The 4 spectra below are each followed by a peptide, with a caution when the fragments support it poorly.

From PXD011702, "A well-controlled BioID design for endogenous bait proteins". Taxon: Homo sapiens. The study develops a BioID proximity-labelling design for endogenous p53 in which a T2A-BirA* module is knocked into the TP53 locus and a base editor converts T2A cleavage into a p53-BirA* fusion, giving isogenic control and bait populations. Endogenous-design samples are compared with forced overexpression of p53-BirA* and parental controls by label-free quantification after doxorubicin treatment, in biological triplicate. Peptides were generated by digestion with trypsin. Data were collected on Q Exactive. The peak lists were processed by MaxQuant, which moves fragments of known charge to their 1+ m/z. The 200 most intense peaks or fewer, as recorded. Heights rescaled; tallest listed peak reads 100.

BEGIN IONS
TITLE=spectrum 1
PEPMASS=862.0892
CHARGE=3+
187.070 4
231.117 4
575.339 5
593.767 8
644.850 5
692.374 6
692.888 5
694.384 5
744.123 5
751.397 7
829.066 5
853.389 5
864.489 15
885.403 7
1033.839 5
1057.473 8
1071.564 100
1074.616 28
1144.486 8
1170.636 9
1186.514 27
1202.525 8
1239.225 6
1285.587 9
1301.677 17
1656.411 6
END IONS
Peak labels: b10++ at 593.767, y6 at 694.384, b10 at 1186.514, y11 at 1301.677
Peptide candidates:
- CLRTDMEHLSPEHEVILSSM(+15.99)IK (confidence 60%)
- something else (confidence 40%)

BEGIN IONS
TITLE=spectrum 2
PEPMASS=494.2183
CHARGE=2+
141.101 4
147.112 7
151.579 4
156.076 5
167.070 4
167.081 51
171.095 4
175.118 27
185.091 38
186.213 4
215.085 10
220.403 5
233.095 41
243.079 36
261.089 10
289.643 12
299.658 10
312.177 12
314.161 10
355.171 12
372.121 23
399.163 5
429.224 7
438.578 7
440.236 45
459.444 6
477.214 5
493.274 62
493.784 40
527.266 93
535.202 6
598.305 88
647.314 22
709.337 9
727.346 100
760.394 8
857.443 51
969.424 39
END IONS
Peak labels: y1 at 175.118, a2 at 233.095, b2-H2O at 243.079, b2 at 261.089, y6++ at 299.658, y2 at 312.177, y7-H2O++ at 355.171, b3-H2O at 372.121, y4 at 440.236, y5 at 527.266, y6 at 598.305, y7-H2O at 709.337, y7 at 727.346
Peptide candidates:
- EMEASGAHR (confidence 99%)

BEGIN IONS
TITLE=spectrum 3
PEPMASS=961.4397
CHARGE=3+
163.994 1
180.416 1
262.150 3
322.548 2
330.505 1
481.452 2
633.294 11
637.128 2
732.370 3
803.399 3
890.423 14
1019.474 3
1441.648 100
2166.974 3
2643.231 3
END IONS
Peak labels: y2 at 262.150, y18-H2O++ at 1019.474, b13 at 1441.648, y19-NH3 at 2166.974
Peptide candidates:
- YYSDIGKMPAISDQDM(+15.99)NAYLAEQSR (confidence 35%)
- YYSDIGKM(+15.99)PAISDQDMNAYLAEQSR (confidence 25%)
- something else (confidence 40%)

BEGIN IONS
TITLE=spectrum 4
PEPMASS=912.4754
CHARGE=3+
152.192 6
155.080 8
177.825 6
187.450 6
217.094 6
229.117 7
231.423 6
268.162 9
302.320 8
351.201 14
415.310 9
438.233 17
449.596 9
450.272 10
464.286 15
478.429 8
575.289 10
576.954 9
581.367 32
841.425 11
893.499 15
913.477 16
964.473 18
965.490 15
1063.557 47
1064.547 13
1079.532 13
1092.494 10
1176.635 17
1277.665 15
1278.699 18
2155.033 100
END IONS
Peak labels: int. PG at 155.080, int. VE at 229.117, int. PGL at 268.162, y3 at 351.201, y4 at 438.233, b5-H2O at 450.272, y5 at 575.289, b6 at 581.367, b10 at 893.499, y8 at 964.473, y9 at 1063.557, y10 at 1176.635, y11 at 1277.665, y20 at 2155.033
Peptide candidates:
- VPGLTLPSGAFSDCLTIVEFLHSFGK (confidence 90%)